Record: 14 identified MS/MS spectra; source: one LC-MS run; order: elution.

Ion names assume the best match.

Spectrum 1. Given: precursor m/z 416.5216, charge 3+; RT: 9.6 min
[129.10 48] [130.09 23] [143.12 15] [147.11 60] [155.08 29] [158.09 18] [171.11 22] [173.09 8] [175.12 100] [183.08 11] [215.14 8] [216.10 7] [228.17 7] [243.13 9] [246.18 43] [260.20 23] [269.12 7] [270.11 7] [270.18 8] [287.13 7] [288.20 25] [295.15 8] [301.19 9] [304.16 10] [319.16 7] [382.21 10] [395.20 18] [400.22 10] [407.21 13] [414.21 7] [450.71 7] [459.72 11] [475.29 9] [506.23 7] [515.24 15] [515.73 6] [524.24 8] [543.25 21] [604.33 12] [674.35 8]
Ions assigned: 175.12 -> y_1+, 304.16 -> y_2+, 295.15 -> y_4++, 395.20 -> y_6++, 459.72 -> y_7++, 524.24 -> y_8++, 158.09 -> y_1-NH3+, 287.13 -> y_2-NH3+, 450.71 -> y_7-H2O++, 515.24 -> y_8-H2O++, 183.08 -> b_2-H2O+, 173.09 -> a_2+
Best hit: EAEEAEREER
Match confidence: 99%
PTMs: none
Protein match: DDRGK domain-containing protein 1 (Ddrgk1, Q80WW9)
Protein's organism: Mus musculus
Stretches of unproven order: E1-A2, A5-E6, R7-E8

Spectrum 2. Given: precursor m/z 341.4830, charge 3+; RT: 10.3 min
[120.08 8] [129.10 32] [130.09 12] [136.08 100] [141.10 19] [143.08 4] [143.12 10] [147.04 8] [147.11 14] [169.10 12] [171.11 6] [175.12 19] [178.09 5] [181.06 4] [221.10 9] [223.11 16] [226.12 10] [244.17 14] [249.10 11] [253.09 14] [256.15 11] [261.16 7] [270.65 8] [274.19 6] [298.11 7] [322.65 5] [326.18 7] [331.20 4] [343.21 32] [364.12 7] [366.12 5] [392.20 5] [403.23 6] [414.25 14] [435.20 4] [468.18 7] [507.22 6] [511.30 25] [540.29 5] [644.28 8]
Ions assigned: 147.11 -> y_1+, 261.16 -> y_2+, 392.20 -> y_3+, 507.22 -> y_4+, 644.28 -> y_5+, 322.65 -> y_5++, 129.10 -> y_1-H2O+, 130.09 -> y_1-NH3+, 223.11 -> a_2+, 468.18 -> internal SQHD, 136.08 -> immonium Y
Best hit: YSQHDMNK
Match confidence: 99%
PTMs: none
Protein match: Annexin A1 (Anxa1, P10107)
Protein's organism: Mus musculus
Stretches of unproven order: Y1-Q3

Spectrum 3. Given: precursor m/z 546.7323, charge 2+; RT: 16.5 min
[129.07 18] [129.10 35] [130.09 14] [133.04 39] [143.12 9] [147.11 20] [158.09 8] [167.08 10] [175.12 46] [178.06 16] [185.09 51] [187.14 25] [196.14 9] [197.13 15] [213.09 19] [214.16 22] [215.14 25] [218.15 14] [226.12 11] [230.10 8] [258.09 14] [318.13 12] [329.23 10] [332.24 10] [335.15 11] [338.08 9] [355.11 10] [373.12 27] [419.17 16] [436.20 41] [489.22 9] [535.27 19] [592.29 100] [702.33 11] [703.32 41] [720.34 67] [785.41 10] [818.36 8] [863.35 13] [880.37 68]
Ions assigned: 175.12 -> y_1+, 335.15 -> y_2+, 436.20 -> y_3+, 535.27 -> y_4+, 592.29 -> y_5+, 720.34 -> y_6+, 880.37 -> y_7+, 489.22 -> y_8++, 213.09 -> b_2+, 373.12 -> b_3+, 158.09 -> y_1-NH3+, 318.13 -> y_2-NH3+, 419.17 -> y_3-NH3+, 702.33 -> y_6-H2O+, 703.32 -> y_6-NH3+, 863.35 -> y_7-NH3+, 355.11 -> b_3-H2O+, 185.09 -> a_2+, 230.10 -> internal PC[+57.0215]-CO, 258.09 -> internal PC[+57.0215], 133.04 -> immonium C(cam)
Best hit: DPC[+57.0215]QGVTC[+57.0215]R
Match confidence: 99%
PTMs: carbamidomethylation on C3 and carbamidomethylation on C8
Protein match: Mucin-2 (Fcgbpl1, E9PVG8)
Protein's organism: Mus musculus
Stretches of unproven order: none

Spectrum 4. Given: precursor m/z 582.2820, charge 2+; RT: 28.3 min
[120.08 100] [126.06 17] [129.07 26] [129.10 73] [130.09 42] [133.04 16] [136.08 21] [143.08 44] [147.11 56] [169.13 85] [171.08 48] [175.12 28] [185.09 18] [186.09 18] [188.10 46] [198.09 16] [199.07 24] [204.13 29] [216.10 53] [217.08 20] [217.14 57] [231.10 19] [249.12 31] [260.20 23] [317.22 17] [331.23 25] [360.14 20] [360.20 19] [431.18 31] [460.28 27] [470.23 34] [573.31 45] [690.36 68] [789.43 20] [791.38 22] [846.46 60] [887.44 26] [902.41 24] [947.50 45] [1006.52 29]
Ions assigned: 147.11 -> y_1+, 204.13 -> y_2+, 317.22 -> y_3+, 791.38 -> y_7+, 129.10 -> y_1-H2O+, 130.09 -> y_1-NH3+, 902.41 -> y_8-NH3+, 217.14 -> a_2+
Best hit: IMQTDEEIGK
Match confidence: 90%
PTMs: none
Protein match: Dr1-associated corepressor (Drap1, Q9D6N5)
Protein's organism: Mus musculus
Stretches of unproven order: I1-Q3, T4-E7
Another precursor seems to contribute: NTTGVTEEALK [z=2] - 216.10 -> b_2+, 260.20 -> y_2+, 331.23 -> y_3+, 460.28 -> y_4+, 690.36 -> y_6+, 789.43 -> y_7+, 846.46 -> y_8+, 947.50 -> y_9+

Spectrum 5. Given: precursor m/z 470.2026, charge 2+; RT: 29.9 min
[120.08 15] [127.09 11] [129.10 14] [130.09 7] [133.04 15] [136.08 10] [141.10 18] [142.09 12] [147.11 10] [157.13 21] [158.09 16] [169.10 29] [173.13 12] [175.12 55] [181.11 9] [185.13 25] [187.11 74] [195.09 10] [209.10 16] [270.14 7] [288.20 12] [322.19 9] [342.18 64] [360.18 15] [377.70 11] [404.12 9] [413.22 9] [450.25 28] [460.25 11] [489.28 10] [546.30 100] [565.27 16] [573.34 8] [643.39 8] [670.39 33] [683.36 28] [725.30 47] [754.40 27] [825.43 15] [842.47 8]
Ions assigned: 175.12 -> y_1+, 322.19 -> y_2+, 450.25 -> y_3+, 565.27 -> y_4+, 725.30 -> y_5+, 158.09 -> y_1-NH3+, 187.11 -> a_2+, 404.12 -> internal C[+57.0215]DQ, 120.08 -> immonium F, 133.04 -> immonium C(cam)
Best hit: DVC[+57.0215]DQFR
Match confidence: 99%
PTMs: carbamidomethylation on C3
Protein match: Serine peptidase inhibitor, Kazal type 5 (Spink5, Q148R4)
Protein's organism: Mus musculus
Stretches of unproven order: D1-V2

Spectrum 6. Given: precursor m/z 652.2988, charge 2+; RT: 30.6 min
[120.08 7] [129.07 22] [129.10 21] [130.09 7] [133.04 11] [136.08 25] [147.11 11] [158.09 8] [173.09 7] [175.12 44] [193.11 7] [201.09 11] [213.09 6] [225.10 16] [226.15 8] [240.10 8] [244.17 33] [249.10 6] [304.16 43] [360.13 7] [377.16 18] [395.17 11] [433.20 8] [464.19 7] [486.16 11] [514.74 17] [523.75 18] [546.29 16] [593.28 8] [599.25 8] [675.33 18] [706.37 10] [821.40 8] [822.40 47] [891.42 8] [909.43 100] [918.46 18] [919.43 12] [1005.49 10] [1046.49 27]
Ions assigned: 175.12 -> y_1+, 304.16 -> y_2+, 433.20 -> y_3+, 546.29 -> y_4+, 675.33 -> y_5+, 822.40 -> y_6+, 909.43 -> y_7+, 1046.49 -> y_8+, 523.75 -> y_8++, 395.17 -> b_3+, 158.09 -> y_1-NH3+, 891.42 -> y_7-H2O+, 514.74 -> y_8-H2O++, 240.10 -> b_2-H2O+, 377.16 -> b_3-H2O+, 464.19 -> b_4-H2O+, 225.10 -> internal HS, 120.08 -> immonium F
Best hit: EQHSFELEER
Match confidence: 99%
PTMs: none
Protein match: Atlastin-3 (Atl3, Q91YH5)
Protein's organism: Mus musculus
Stretches of unproven order: E1-Q2

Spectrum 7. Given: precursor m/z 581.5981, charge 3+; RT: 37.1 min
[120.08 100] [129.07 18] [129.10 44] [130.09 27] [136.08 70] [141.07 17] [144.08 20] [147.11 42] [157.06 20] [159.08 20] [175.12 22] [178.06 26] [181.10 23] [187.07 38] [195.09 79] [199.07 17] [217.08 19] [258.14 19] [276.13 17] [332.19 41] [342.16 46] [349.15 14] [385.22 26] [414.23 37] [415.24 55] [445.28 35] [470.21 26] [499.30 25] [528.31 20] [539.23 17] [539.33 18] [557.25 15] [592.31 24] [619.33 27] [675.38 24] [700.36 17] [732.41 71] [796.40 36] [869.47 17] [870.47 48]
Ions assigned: 147.11 -> y_1+, 332.19 -> y_3+, 445.28 -> y_4+, 592.31 -> y_5+, 796.40 -> y_7+, 195.09 -> b_2+, 342.16 -> b_3+, 470.21 -> b_4+, 557.25 -> b_5+, 129.10 -> y_1-H2O+, 130.09 -> y_1-NH3+, 258.14 -> y_2-NH3+, 528.31 -> y_5-CH4SO+, 675.38 -> y_6-CH4SO+, 732.41 -> y_7-CH4SO+, 539.23 -> b_5-H2O+, 120.08 -> immonium F
Best hit: GHFQSSSSEGFM[+15.9949]LGQK
Match confidence: 99%
PTMs: oxidation on M12
Stretches of unproven order: G1-H2, S6-E9, G10-F11, G14-Q15

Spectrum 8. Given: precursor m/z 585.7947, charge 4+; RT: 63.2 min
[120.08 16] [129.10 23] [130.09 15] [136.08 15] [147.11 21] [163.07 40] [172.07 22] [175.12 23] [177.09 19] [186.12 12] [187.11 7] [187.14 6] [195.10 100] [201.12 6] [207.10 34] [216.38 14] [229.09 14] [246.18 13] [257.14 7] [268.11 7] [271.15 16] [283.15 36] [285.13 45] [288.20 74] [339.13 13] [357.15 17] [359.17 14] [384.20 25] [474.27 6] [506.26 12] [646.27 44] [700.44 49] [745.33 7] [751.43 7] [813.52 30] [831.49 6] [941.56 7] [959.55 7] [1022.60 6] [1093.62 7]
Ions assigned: 147.11 -> y_1+, 246.18 -> y_2+, 751.43 -> y_6+, 1022.60 -> y_9+, 1093.62 -> y_10+, 285.13 -> b_2+, 384.20 -> b_3+, 646.27 -> b_5+, 745.33 -> b_6+, 129.10 -> y_1-H2O+, 130.09 -> y_1-NH3+, 257.14 -> a_2+, 506.26 -> internal KDYV, 120.08 -> immonium F, 136.08 -> immonium Y
Best hit: FHVM[+15.9949]DVQGSTEASAIKDYVVK
Match confidence: 90%
PTMs: oxidation on M4
Protein match: Protein disulfide-isomerase A4 (Pdia4, P08003)
Protein's organism: Mus musculus
Stretches of unproven order: F1-H2, M4-D5, Q7-E11, S13-I15, K16-V19
Another precursor seems to contribute: NGGQILIADLR [z=2] - 172.07 -> b_2+, 175.12 -> y_1+, 229.09 -> b_3+, 288.20 -> y_2+, 357.15 -> b_4+, 474.27 -> y_4+, 700.44 -> y_6+, 813.52 -> y_7+

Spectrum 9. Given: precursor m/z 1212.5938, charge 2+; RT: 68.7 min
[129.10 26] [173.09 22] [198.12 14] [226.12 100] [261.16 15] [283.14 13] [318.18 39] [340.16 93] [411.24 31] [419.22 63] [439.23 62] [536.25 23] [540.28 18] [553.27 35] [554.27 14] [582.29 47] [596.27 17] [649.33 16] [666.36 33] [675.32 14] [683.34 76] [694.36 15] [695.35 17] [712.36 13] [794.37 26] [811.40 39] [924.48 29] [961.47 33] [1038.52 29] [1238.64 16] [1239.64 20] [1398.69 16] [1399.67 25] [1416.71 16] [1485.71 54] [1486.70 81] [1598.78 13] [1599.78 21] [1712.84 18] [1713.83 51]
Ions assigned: 261.16 -> y_2+, 318.18 -> y_3+, 419.22 -> y_4+, 582.29 -> y_5+, 683.34 -> y_6+, 811.40 -> y_7+, 924.48 -> y_8+, 1038.52 -> y_9+, 1238.64 -> y_11+, 1485.71 -> y_13+, 1598.78 -> y_14+, 1712.84 -> y_15+, 173.09 -> b_2+, 712.36 -> b_7+, 129.10 -> y_1-H2O+, 794.37 -> y_7-NH3+, 596.27 -> b_6-NH3+, 694.36 -> b_7-H2O+, 198.12 -> internal PQ-CO, 226.12 -> internal PQ, 340.16 -> internal PQN, 439.23 -> internal PQNV, 553.27 -> internal PQNVN, 666.36 -> internal PQNVNI, 1239.64 -> y_11+ M+1, 1486.70 -> y_13+ M+1, 1599.78 -> y_14+ M+1
Best hit: TATPQNVNISC[+57.0215]SLNLQTYTGNK
Match confidence: 99%
PTMs: carbamidomethylation on C11
Protein match: Protein-glutamine gamma-glutamyltransferase 4 (Tgm4, Q8BZH1)
Protein's organism: Mus musculus
Stretches of unproven order: T1-A2, T3-V7, S10-C11, S12-L13, N21-K22

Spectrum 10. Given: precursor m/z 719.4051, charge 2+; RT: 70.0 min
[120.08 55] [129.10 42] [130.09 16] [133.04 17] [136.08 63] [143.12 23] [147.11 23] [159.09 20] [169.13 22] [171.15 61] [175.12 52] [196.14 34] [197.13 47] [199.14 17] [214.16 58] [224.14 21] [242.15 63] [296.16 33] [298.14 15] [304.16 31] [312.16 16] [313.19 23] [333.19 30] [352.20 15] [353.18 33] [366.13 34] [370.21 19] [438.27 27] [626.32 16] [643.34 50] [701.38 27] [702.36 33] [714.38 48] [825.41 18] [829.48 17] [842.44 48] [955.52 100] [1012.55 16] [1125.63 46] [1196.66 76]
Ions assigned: 175.12 -> y_1+, 304.16 -> y_2+, 643.34 -> y_5+, 714.38 -> y_6+, 842.44 -> y_7+, 955.52 -> y_8+, 1125.63 -> y_10+, 1196.66 -> y_11+, 242.15 -> b_2+, 313.19 -> b_3+, 370.21 -> b_4+, 626.32 -> y_5-NH3+, 825.41 -> y_7-NH3+, 224.14 -> b_2-H2O+, 296.16 -> b_3-NH3+, 352.20 -> b_4-H2O+, 353.18 -> b_4-NH3+, 214.16 -> a_2+
Best hit: QLAGILQAPLEER
Match confidence: 99%
PTMs: none
Protein match: Vacuolar protein-sorting-associated protein 36 (Vps36, Q91XD6)
Protein's organism: Mus musculus
Stretches of unproven order: Q1-L2, P9-E11

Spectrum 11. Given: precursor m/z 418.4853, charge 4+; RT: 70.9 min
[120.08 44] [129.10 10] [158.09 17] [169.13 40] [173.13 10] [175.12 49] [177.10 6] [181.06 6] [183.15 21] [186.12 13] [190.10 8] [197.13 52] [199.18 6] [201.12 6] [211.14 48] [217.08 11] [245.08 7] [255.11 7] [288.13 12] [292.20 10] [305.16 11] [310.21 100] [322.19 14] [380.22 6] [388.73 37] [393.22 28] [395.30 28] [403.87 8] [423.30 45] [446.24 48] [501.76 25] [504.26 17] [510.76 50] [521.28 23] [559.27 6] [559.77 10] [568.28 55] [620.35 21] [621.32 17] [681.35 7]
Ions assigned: 175.12 -> y_1+, 322.19 -> y_2+, 393.22 -> y_3+, 521.28 -> y_4+, 620.35 -> y_5+, 388.73 -> y_6++, 446.24 -> y_7++, 510.76 -> y_8++, 568.28 -> y_9++, 211.14 -> b_2+, 310.21 -> b_3+, 423.30 -> b_4+, 158.09 -> y_1-NH3+, 305.16 -> y_2-NH3+, 504.26 -> y_4-NH3+, 380.22 -> y_6-NH3++, 501.76 -> y_8-H2O++, 559.27 -> y_9-H2O++, 559.77 -> y_9-NH3++, 292.20 -> b_3-H2O+, 183.15 -> a_2+, 395.30 -> a_4+, 169.13 -> internal PV-CO, 197.13 -> internal PV, 217.08 -> internal DE-CO, 245.08 -> internal DE, 120.08 -> immonium F
Best hit: LPVLLDEDRVQAFR
Match confidence: 99%
PTMs: none
Protein match: Mucin-2 (Fcgbpl1, E9PVG8)
Protein's organism: Mus musculus
Stretches of unproven order: L1-P2

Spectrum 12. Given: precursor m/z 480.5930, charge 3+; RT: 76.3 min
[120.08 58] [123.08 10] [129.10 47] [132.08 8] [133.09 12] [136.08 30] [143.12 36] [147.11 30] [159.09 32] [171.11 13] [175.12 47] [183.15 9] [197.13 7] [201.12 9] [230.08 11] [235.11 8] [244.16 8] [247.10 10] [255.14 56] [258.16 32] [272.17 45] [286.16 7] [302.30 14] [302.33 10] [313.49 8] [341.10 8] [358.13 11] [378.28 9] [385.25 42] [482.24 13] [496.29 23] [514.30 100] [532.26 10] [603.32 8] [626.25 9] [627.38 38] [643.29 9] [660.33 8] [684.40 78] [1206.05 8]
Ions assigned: 175.12 -> y_1+, 272.17 -> y_2+, 385.25 -> y_3+, 514.30 -> y_4+, 627.38 -> y_5+, 684.40 -> y_6+, 286.16 -> b_2+, 643.29 -> b_5+, 255.14 -> y_2-NH3+, 496.29 -> y_4-H2O+, 258.16 -> a_2+, 143.12 -> internal LG-CO, 171.11 -> internal LG, 230.08 -> internal ND, 358.13 -> internal NDQ, 159.09 -> immonium W
Best hit: WVNDQLGIELPR
Match confidence: 99%
PTMs: none
Stretches of unproven order: W1-V2, N3-Q5

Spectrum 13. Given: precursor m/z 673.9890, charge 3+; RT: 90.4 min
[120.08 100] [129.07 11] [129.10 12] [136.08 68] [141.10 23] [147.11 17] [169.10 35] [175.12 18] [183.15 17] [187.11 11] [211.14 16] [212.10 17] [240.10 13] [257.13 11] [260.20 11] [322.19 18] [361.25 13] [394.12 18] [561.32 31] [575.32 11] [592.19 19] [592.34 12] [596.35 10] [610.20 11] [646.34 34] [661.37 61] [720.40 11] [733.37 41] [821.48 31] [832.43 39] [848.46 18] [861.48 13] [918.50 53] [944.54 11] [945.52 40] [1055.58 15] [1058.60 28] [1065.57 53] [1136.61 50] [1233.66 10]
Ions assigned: 147.11 -> y_1+, 260.20 -> y_2+, 361.25 -> y_3+, 561.32 -> y_5+, 821.48 -> y_7+, 1055.58 -> y_9+, 610.20 -> b_5+, 129.10 -> y_1-H2O+, 592.19 -> b_5-H2O+, 394.12 -> internal YDD, 120.08 -> immonium F, 136.08 -> immonium Y
Best hit: ESYDDVQQSFFLAETLK
Match confidence: 90%
PTMs: none
Stretches of unproven order: E1-D5, V6-Q8, S9-F10, F11-L12, A13-E14

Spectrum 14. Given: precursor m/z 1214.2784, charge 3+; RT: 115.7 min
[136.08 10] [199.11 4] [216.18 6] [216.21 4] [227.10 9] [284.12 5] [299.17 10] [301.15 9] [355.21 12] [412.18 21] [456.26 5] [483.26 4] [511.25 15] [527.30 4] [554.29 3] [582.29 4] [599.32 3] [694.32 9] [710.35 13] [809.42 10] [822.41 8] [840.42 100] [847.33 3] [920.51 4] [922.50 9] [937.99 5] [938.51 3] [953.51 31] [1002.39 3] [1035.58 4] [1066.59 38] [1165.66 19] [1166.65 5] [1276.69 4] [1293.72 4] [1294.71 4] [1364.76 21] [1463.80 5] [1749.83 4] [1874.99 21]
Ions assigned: 355.21 -> y_3+, 456.26 -> y_4+, 527.30 -> y_5+, 840.42 -> y_8+, 953.51 -> y_9+, 1066.59 -> y_10+, 1165.66 -> y_11+, 1293.72 -> y_12+, 1364.76 -> y_13+, 1463.80 -> y_14+, 1874.99 -> y_18+, 937.99 -> y_18++, 847.33 -> b_8+, 822.41 -> y_8-H2O+, 1276.69 -> y_12-NH3+, 199.11 -> internal PE-CO, 227.10 -> internal PE, 284.12 -> internal PEG, 299.17 -> internal QVA, 412.18 -> internal PEGQ, 511.25 -> internal PEGQV, 582.29 -> internal PEGQVA, 136.08 -> immonium Y
Best hit: ISTDNDNSWVSTGLYLPEGQVAQVLLPSEATHAK
Match confidence: 90%
PTMs: none
Protein match: TRPM8 channel-associated factor 3 (Tcaf3, Q6QR59)
Protein's organism: Mus musculus
Stretches of unproven order: I1-S8, W9-L16, P17-Q20, P27-E29, H32-K34

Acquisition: The sample was obtained from Mus musculus. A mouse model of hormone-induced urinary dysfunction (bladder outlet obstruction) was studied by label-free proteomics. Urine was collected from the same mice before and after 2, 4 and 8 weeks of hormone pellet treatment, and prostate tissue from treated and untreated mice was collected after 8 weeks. Experimental condition: material: prostate; treatment: untreated; time: 8 weeks. Proteolysis was carried out with trypsin. Data were collected with HCD fragmentation on Q Exactive.